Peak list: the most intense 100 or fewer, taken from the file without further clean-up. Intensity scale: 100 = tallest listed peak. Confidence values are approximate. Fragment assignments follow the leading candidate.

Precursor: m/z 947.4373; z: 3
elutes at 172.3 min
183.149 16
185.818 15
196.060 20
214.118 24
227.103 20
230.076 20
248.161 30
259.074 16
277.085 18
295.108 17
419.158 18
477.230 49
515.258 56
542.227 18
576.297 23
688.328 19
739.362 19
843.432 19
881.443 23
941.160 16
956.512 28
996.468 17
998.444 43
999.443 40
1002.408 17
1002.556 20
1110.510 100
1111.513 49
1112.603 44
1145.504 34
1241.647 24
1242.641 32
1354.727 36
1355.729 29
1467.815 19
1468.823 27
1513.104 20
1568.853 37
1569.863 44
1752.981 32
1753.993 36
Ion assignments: 248.161: y2+, 477.230: y4+, 576.297: y5+, 739.362: y6+, 998.444: y9+, 1145.504: y10+, 881.443: b7+, 996.468: b8+, 1110.510: b9+, 999.443: y9+ isotope, 1111.513: b9+ isotope
Candidates, best first:
#1 KLYDFVDDNPLVEM(+15.99)FGSDYVNDTK (0.90)
Mods: oxidation on M14; Calculated mass: 2839.2898 Da; Cleavages seen: 9 of 23; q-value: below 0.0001; Taxon: Chlorobaculum tepidum; Neutral mass: 2839.290 Da
Likely interfering peptide: AAAEM(+15.99)AAGNDAVAITLLEGVLAKEPENR (3+, m/z 947.49): 214.118: b3+, 515.258: y4+, 843.432: y7+, 956.512: y8+, 1112.603: y10+, 1241.647: y11+, 1354.727: y12+, 1467.815: y13+, 1752.981: y16+

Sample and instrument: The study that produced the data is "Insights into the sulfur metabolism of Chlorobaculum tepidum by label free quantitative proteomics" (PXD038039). Organism: Chlorobaculum tepidum TLS. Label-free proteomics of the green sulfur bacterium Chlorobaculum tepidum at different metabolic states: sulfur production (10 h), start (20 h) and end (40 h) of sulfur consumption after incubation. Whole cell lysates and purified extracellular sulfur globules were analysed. Lysis in S-TRAP buffer, TCEP/IAA, S-TRAP digestion, C18 desalting; nanoLC (C18, 45 min gradient for globules, 180 min for cells) on Orbitrap Fusion Lumos, DDA, HCD. Sample conditions: material: whole cell lysate; time: 40 hours post incubation. The digesting enzyme was trypsin. Frag. method: HCD.